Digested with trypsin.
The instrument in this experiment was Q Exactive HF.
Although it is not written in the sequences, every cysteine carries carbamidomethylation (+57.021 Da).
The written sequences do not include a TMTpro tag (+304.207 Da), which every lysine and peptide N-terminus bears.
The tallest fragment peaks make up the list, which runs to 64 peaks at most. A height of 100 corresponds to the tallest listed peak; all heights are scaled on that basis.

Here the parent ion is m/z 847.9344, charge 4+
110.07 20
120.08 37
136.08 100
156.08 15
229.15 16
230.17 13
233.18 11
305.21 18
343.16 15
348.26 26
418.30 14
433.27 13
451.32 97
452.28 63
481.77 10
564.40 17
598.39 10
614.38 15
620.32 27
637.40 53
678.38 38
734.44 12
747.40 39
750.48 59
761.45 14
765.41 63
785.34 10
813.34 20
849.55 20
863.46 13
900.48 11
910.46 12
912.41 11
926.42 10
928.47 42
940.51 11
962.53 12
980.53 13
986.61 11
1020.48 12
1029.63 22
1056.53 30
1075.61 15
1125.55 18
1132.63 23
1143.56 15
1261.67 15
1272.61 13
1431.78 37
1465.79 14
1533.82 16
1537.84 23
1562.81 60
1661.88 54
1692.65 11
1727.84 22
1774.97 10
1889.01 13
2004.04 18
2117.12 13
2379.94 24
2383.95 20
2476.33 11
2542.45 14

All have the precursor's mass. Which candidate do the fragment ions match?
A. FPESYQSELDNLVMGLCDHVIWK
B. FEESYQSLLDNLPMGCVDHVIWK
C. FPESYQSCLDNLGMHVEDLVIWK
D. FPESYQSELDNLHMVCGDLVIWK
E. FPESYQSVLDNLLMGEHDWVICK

(A)
Matched ions (b and y): 21 for A, 6 for B, 10 for C, 17 for D and 8 for E.

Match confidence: 0.99
Assignments: 110.07 = Imm-H, 120.08 = Imm-F, 136.08 = Imm-Y, 305.21 = intact tag, 343.16 = internal-LDN, 451.32 = y1, 452.28 = b1, 637.40 = y2, 678.38 = b3, 747.40 = b4-H2O, 750.48 = y3, 765.41 = b4, 849.55 = y4, 900.48 = a5, 910.46 = b5-H2O, 928.47 = b5, 986.61 = y5, 1056.53 = b6, 1125.55 = b7-H2O, 1143.56 = b7, 1261.67 = y7, 1272.61 = b8, 1431.78 = y9, 1562.81 = y10, 1661.88 = y11, 1727.84 = b12, 1774.97 = y12, 1889.01 = y13, 2004.04 = y14, 2117.12 = y15